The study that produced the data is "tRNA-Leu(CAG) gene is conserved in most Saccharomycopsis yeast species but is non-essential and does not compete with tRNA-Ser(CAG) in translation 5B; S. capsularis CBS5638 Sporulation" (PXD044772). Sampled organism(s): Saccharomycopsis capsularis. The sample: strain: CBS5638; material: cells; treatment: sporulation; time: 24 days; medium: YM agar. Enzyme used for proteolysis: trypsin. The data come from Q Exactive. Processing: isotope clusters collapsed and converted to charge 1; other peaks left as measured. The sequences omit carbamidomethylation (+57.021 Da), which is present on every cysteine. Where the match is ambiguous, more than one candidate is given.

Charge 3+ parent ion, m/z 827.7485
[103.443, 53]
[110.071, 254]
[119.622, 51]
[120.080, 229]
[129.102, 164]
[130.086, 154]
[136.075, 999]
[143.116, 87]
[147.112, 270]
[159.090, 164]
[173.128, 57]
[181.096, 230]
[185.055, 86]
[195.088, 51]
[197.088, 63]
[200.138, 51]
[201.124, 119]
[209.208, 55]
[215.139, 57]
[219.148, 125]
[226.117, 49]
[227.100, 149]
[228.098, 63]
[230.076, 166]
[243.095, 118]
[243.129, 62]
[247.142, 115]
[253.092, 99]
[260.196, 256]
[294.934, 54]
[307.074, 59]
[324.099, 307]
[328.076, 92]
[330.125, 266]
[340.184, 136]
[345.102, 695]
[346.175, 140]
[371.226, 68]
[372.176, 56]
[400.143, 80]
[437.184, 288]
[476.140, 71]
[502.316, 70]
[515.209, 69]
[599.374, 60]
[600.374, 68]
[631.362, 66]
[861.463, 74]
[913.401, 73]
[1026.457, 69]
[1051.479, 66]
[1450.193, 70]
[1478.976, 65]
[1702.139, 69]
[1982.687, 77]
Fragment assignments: Imm-H (110.071), y1-H2O (129.102), y1-NH3 (130.086), Imm-Y (136.075), y1 (147.112), Imm-W (159.090), int(PE) (227.100), b2 (230.076), int(HD) (253.092), y2 (260.196), b3-NH3 (328.076), int(LPE) (340.184), b3 (345.102), b4 (476.140), y4 (502.316), y5 (599.374)
Peptide call: NDDMVWVHDYHLMLLPELLK
P(correct): 0.90
Modifications: none | Calculated mass: 2480.2232 Da | Precursor mass error: +0.2 ppm | Explained intensity: 50% | Bond coverage: 7 of 19 | Residues the ladder does not order: N1-D2, V5-L15, E17-L18